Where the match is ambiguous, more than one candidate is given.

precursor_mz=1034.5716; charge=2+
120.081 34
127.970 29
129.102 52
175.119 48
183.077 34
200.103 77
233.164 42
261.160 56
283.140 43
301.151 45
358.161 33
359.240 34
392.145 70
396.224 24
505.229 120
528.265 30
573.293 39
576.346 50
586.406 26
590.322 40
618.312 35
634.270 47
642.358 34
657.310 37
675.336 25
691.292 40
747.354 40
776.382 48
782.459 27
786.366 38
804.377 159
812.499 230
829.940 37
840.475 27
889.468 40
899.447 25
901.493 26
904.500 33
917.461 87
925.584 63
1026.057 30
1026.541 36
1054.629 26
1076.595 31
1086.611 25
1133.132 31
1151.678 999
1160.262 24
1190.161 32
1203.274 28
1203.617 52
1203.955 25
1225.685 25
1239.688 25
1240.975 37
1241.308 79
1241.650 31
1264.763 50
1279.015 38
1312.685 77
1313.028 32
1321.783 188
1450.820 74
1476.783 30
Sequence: IFEDLEGLPEIPEKVALR (prob. 99%)
Modified residues: none | Chemical formula: C95H154N22O29 | Calculated monoisotopic mass: 2067.1252 Da | Precursor mass error: +1.7 ppm | Backbone bonds with an ion: 12 of 17 | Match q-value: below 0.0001 | Organism: Akkermansia muciniphila | Precursor neutral mass: 2067.129 Da
Peak annotations: 120.081 (Imm-F); 175.119 (y1); 233.164 (a2); 261.160 (b2); 358.161 (internal EDL); 359.240 (y3); 392.145 (internal FED); 505.229 (b4); 576.346 (y10²⁺); 586.406 (y5); 590.322 (a5); 618.312 (b5); 747.354 (b6); 776.382 (a7); 782.459 (y14²⁺); 786.366 (b7-H2O); 804.377 (b7); 812.499 (y7); 889.468 (a8); 899.447 (b8-H2O); 904.500 (y16²⁺); 917.461 (b8); 925.584 (y8); 1026.057 (prec-NH3²⁺); 1054.629 (y9); 1151.678 (y10); 1264.763 (y11); 1321.783 (y12); 1450.820 (y13)

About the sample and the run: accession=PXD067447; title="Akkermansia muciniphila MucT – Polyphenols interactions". This sample is of Akkermansia muciniphila ATCC BAA-835 origin. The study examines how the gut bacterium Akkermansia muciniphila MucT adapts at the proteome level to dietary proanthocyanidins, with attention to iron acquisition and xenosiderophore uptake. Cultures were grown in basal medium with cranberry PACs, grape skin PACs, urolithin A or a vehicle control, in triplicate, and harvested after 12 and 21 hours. Digested with trypsin. Fragmentation: HCD; instrument: Orbitrap Exploris 480.